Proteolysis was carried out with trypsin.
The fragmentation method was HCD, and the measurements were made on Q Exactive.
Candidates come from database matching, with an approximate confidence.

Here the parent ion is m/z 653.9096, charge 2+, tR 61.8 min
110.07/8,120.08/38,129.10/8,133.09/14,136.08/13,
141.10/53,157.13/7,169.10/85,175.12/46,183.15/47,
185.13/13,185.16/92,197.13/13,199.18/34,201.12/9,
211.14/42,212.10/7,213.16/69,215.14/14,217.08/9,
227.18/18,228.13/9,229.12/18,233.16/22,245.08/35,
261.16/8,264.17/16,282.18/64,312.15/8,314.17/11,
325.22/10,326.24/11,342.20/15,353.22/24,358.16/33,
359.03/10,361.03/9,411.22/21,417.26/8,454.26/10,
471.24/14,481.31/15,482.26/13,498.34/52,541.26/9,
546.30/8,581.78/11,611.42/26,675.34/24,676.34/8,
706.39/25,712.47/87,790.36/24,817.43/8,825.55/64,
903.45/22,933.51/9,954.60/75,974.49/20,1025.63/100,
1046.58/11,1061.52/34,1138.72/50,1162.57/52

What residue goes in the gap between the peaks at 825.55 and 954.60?
Difference 129.05, in line with glutamate (E) (residue mass 129.04).

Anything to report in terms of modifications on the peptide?
Nope.

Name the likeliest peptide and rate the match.
1. APLAELTLPLLR: confident, 99%

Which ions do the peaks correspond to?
[(141.10, "a2"), (157.13, "int LA-CO"), (169.10, "b2"), (175.12, "y1"), (183.15, "int PL-CO"), (185.13, "int LA"), (197.13, "int LT-H2O"), (199.18, "int LL-CO"), (211.14, "int PL"), (215.14, "int LT"), (227.18, "int LL"), (264.17, "b3-H2O"), (282.18, "b3"), (314.17, "int LAE"), (325.22, "a4"), (353.22, "b4"), (411.22, "int PLAE"), (454.26, "a5"), (481.31, "y4-NH3"), (482.26, "b5"), (498.34, "y4"), (611.42, "y5"), (712.47, "y6"), (825.55, "y7"), (954.60, "y8"), (1025.63, "y9"), (1138.72, "y10")]

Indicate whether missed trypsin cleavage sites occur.
Zero.